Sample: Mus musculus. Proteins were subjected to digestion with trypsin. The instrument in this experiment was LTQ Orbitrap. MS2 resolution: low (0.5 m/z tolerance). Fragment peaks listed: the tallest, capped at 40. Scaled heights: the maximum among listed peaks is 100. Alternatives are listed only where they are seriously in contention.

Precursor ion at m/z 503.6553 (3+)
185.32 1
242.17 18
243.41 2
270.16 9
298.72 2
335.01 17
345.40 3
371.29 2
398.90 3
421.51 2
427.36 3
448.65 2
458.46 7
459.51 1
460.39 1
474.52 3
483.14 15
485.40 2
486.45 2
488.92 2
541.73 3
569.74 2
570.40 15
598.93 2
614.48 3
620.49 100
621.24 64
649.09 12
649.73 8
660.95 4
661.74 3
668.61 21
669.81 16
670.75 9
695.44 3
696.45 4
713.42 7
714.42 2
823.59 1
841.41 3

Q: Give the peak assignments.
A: y3 +IGR at 345.40; y4 +I at 458.46; y6 +PI at 668.61; y6^2 at 335.01; y7^2 +K at 398.90; y8^2 +V at 448.65; y11^2 +TGW at 620.49; b3 +(cam)-LVT at 371.29; b5 +GW at 614.48; b6 +V at 713.42; b7^2 +K at 421.51; a2 at 242.17; y4 M+1 at 459.51; b6 M+1 at 714.42

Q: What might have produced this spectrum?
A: (cam)-LVTGWVKPIIIGR (prob. 0.85)